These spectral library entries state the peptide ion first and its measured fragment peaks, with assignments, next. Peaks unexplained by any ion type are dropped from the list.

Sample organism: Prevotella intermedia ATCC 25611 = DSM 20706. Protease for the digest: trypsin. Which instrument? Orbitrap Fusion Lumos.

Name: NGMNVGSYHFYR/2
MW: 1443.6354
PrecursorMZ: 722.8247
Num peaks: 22
104.053 21 immonium M
110.071 27 immonium H
120.080 12 immonium F
136.076 48 immonium Y
144.077 6 a2
172.072 32 b2
175.119 13 y1
285.102 5 b3-H2O
303.112 29 b3
338.183 14 y2
417.155 8 b4
445.184 7 internal GSYH
485.250 9 y3
622.311 16 y4
714.319 7 prec-NH3++
785.373 13 y5
872.403 8 y6
929.427 100 y7
1028.494 24 y8
1142.538 33 y9
1143.542 35 y9 13C
1273.581 5 y10
ID confidence: firm